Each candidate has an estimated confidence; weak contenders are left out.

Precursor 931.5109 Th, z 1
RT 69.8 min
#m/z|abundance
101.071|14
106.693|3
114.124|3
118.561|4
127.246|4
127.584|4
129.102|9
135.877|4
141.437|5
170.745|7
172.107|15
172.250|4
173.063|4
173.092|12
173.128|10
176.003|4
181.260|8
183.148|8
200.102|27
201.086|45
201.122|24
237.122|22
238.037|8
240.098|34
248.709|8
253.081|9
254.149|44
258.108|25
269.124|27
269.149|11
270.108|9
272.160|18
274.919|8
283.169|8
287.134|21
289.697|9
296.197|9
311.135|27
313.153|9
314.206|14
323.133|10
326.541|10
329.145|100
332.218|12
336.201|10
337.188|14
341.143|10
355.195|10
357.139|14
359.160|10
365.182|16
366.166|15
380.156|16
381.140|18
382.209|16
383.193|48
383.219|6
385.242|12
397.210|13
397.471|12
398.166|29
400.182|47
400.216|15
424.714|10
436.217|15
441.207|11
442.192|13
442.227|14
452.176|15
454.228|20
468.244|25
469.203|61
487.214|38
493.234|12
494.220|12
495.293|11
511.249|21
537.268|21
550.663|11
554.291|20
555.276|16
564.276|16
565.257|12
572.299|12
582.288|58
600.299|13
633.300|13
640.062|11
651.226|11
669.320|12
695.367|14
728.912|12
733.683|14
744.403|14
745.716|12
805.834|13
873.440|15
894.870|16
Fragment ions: 332.218 -> y3+ +LSL | 201.086 -> b2+ +AE | 329.145 -> b3+ +Q | 400.182 -> b4+ +A | 487.214 -> b5+ +S | 600.299 -> b6+ +I | 201.122 -> y2-H2O+ | 314.206 -> y3-H2O+ | 469.203 -> b5-H2O+ | 582.288 -> b6-H2O+ | 695.367 -> b7-H2O+ | 173.092 -> a2+ | 572.299 -> a6+ | 254.149 -> internal ASI-H2O | 269.124 -> internal QAS-H2O | 272.160 -> internal ASI | 287.134 -> internal QAS | 385.242 -> internal ASIL | 400.216 -> internal QASI | 101.071 -> Q immonium
What it could be:
1. AEQASILSL: 0.99
Chemical formula: C40H70N10O15; Share of listed intensity explained: 37%; Bond coverage: 5 of 8; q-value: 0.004; Source protein: Interleukin enhancer-binding factor 2 (ILF2, Q12905); Species: Homo sapiens; Order taken from the database: A1-E2, L7-L9

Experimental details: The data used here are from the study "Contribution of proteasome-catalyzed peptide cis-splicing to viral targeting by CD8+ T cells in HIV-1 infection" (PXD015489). Origin (species): Homo sapiens. Sample conditions: strain: C8166; material: T cell line cells; treatment: HIV-1 IIIB infection; extract: HLA class I-bound peptides (W6/32 immunoprecipitation). Sample preparation did not include digestion with a protease. MS used: Orbitrap Fusion Lumos.